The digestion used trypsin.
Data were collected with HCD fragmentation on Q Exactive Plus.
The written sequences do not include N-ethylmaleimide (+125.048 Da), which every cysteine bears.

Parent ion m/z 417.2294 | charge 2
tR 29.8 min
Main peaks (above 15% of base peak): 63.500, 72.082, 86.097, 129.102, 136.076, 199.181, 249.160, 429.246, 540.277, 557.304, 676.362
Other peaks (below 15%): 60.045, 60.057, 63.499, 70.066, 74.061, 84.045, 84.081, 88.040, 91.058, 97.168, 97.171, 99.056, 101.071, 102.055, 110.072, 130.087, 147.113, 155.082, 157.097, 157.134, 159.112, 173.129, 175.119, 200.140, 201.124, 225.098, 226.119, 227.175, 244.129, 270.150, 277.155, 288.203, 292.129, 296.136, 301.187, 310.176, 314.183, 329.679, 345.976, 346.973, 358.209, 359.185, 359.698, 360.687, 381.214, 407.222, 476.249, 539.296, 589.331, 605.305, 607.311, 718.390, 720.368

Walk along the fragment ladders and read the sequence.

The uncharged mass of the precursor at m/z 417.2294 (2+) is 832.444 Da.

We read the y series from the C-terminus, starting from water plus a proton (19.018):
y1 147.113: +128.095 = K
y3 301.187: +154.074 = perhaps G + P (order unknown)
y4 358.209: +57.022 = G
y5 429.246: +71.037 = A
y6 557.304: +128.058 = Q
y7 720.368: +163.064 = Y
Taking the last y ion from MH+ leaves 113.08 = L/I

b ladder, read from the N-terminal end, beginning with a proton (1.007):
b2 277.155: +276.148 = perhaps L/I + Y (order unknown)
b4 476.249: +199.094 = perhaps A + Q (order unknown)

Together the steps give LYQAG{154.074}K, with each open stretch written as its mass. I and L are not distinguished.

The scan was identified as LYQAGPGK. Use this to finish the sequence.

154.074 Da is PG, whose residues add up to 154.074.
The peptide's calculated mass is 832.444 Da.

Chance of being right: 99%
Explained peaks:
* 147.113 = y1
* 301.187 = y3
* 358.209 = y4
* 429.246 = y5
* 557.304 = y6
* 720.368 = y7
* 360.687 = y7^2
* 277.155 = b2
* 476.249 = b4
* 129.102 = y1-H2O
* 130.087 = y1-NH3
* 540.277 = y6-NH3
* 249.160 = a2
* 155.082 = internal GP
* 226.119 = internal AGP
* 292.129 = internal YQ
* 70.066 = immonium P
* 84.045 = immonium Q-NH3
* 84.081 = immonium K-NH3
* 86.097 = immonium L/I
* 101.071 = immonium Q
* 136.076 = immonium Y